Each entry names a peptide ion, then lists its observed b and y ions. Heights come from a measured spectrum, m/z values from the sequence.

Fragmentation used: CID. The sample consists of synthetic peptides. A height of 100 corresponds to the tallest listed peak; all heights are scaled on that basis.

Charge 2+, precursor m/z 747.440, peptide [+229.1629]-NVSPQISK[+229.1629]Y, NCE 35
(344.213,45) [b1] (443.282,45) [b2] (530.314,66) [b3] (539.339,11) [y2]
(626.371,34) [y3] (627.366,6) [b4] (656.903,57) [b8(2+)] (739.455,19) [y4]
(755.425,10) [b5] (867.514,5) [y5] (868.509,19) [b6] (955.541,8) [b7]
(964.567,100) [y6] (1051.599,71) [y7] (1150.667,20) [y8]

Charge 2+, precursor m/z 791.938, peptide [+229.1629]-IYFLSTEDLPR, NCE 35
(272.172,5) [y2] (315.166,8) [y5(2+)] (343.254,21) [b1] (385.256,66) [y3]
(500.283,17) [y4] (506.318,15) [b2] (629.325,3) [y5] (653.386,17) [b3]
(730.373,3) [y6] (766.470,18) [b4] (817.405,16) [y7] (853.502,7) [b5]
(930.489,14) [y8] (954.550,3) [b6] (1077.557,18) [y9] (1083.592,13) [b7]
(1198.619,100) [b8] (1240.621,44) [y10] (1311.703,17) [b9] (1408.756,3) [b10]

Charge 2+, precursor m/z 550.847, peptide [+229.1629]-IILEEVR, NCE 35
(175.119,9) [y1] (274.187,78) [y2] (343.254,10) [b1] (403.230,15) [y3]
(456.338,9) [b2] (532.273,10) [y4] (569.422,7) [b3] (645.357,6) [y5]
(698.465,27) [b4] (758.441,18) [y6] (827.508,100) [b5] (926.576,12) [b6]

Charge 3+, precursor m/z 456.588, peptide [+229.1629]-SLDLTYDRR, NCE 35
(166.114,20) [y2(2+)] (175.119,5) [y1] (305.159,2) [y4(2+)] (331.220,4) [y2]
(355.683,1) [y5(2+)] (412.225,100) [y6(2+)] (430.286,1) [b2] (446.247,2) [y3]
(545.313,52) [b3] (597.322,9) [b8(2+)] (658.397,4) [b4] (759.445,2) [b5]
(1037.535,8) [b7]

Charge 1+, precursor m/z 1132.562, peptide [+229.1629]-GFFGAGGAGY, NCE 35
(434.260,21) [b2] (552.241,2) [y7] (581.328,38) [b3] (638.350,43) [b4]
(699.310,5) [y8] (709.387,54) [b5] (766.409,40) [b6] (823.430,71) [b7]
(846.378,3) [y9] (894.467,100) [b8] (951.489,59) [b9]

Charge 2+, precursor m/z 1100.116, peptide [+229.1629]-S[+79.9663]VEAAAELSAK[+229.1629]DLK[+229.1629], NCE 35
(376.276,23) [y1] (397.169,2) [b1] (489.360,45) [y2] (604.387,12) [y3]
(616.903,5) [y7(2+)] (625.280,5) [b3] (681.424,2) [y8(2+)] (696.317,5) [b4]
(716.942,4) [y9(2+)] (752.461,4) [y10(2+)] (767.354,8) [b5] (787.980,6) [y11(2+)]
(798.426,3) [b11(2+)] (838.391,6) [b6] (852.501,5) [y12(2+)] (855.939,9) [b12(2+)]
(902.035,20) [y13(2+)] (912.481,100) [b13(2+)] (961.645,10) [y4] (967.434,12) [b7]
(1032.682,15) [y5] (1080.518,11) [b8] (1119.714,17) [y6] (1167.550,2) [b9]
(1232.798,16) [y7] (1238.587,4) [b10] (1361.840,9) [y8] (1432.878,10) [y9]
(1503.915,8) [y10] (1574.952,9) [y11] (1595.845,3) [b11] (1703.994,3) [y12]
(1710.872,9) [b12] (1803.063,2) [y13] (1823.956,2) [b13]

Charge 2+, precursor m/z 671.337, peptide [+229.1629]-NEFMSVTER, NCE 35
(304.162,5) [y2] (344.213,34) [b1] (405.209,9) [y3] (473.256,87) [b2]
(504.278,9) [y4] (591.310,25) [y5] (620.324,56) [b3] (722.350,35) [y6]
(751.365,70) [b4] (838.397,71) [b5] (869.419,100) [y7] (937.465,64) [b6]
(998.461,43) [y8] (1038.513,35) [b7] (1167.555,65) [b8]

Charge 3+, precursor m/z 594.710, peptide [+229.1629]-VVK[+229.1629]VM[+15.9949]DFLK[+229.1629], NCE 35
(428.307,2) [b2] (442.820,1) [b4(2+)] (573.852,100) [b6(2+)] (636.428,4) [y3]
(727.446,2) [y8(2+)]

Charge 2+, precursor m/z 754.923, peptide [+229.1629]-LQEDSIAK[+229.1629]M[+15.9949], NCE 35
(343.254,12) [b1] (471.313,8) [b2] (523.311,5) [y2] (594.348,6) [y3]
(600.355,13) [b3] (672.400,100) [b8(2+)] (707.432,4) [y4] (715.382,66) [b4]
(794.464,35) [y5] (802.414,4) [b5] (909.491,7) [y6] (915.498,10) [b6]
(986.536,8) [b7] (1038.534,5) [y7] (1166.592,9) [y8] (1343.793,1) [b8]

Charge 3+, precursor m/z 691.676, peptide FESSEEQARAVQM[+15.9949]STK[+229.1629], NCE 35
(277.118,23) [b2] (356.199,4) [y4(2+)] (364.150,9) [b3] (376.276,72) [y1]
(420.228,32) [y5(2+)] (451.182,4) [b4] (469.763,9) [y6(2+)] (477.323,51) [y2]
(505.281,11) [y7(2+)] (532.736,6) [b9(2+)] (564.355,53) [y3] (568.254,17) [b10(2+)]
(580.225,9) [b5] (583.332,36) [y8(2+)] (617.789,34) [b11(2+)] (618.850,47) [y9(2+)]
(681.818,17) [b12(2+)] (709.268,6) [b6] (711.391,36) [y4] (747.401,66) [y11(2+)]
(755.336,55) [b13(2+)] (798.852,34) [b14(2+)] (811.922,28) [y12(2+)] (837.326,9) [b7]
(839.449,36) [y5] (849.375,40) [b15(2+)] (855.438,26) [y13(2+)] (898.954,100) [y14(2+)]
(908.363,9) [b8] (938.518,2) [y6] (963.475,6) [y15(2+)] (1064.464,11) [b9]
(1135.501,15) [b10] (1234.570,28) [b11] (1236.693,4) [y9] (1362.628,4) [b12]